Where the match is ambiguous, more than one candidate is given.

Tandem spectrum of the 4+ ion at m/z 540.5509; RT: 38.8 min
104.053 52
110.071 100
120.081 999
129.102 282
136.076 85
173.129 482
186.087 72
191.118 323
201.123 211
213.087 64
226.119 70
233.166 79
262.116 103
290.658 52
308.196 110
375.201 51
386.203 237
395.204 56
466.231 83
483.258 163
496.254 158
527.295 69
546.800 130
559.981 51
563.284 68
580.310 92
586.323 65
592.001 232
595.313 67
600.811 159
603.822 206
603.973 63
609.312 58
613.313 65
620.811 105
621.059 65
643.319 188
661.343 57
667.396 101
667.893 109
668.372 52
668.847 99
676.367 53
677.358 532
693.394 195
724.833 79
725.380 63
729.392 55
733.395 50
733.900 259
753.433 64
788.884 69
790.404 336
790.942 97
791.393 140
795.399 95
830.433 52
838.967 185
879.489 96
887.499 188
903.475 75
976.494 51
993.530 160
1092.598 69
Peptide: TVANPPLIFNVNWFRKDK
Assignment confidence: 99%
Modified residues: none; Theoretical neutral mass: 2158.1687 Da; Cleavages seen: 10 of 17; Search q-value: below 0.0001; Taxon: Akkermansia muciniphila; Precursor neutral mass: 2158.174 Da; Residues whose order the peaks leave open: T1-V2, A3-N4, W13-K18
Assignments: y6 at 879.49 | y7 at 993.53 | y8 at 1092.60 | y8^2 at 546.80 | y9^2 at 603.82 | y10^2 at 677.36 | y11^2 at 733.90 | y12^3 at 527.30 | y13^2 at 838.97 | y14^2 at 887.50 | y14^3 at 592.00 | b2 at 201.12 | b4 at 386.20 | b5 at 483.26 | b6 at 580.31 | b7 at 693.39 | y1-18 at 129.10 | y7-17 at 976.49 | y9-17^2 at 595.31 | y10-17^2 at 668.85 | y11-17^2 at 725.38 | b5-17 at 466.23 | b6-17 at 563.28 | b7-17 at 676.37 | a2 at 173.13 | internal AN at 186.09 | internal PPL at 308.20 | internal IFN at 375.20 | immonium F at 120.08

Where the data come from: The sample was sourced from Akkermansia muciniphila ATCC BAA-835. Experimental condition: strain: MucT (ATCC BAA-835); material: cells; medium: basal medium; treatment: vehicle control; time: 12 h. Digested with trypsin. Acquired on Orbitrap Exploris 480 with HCD.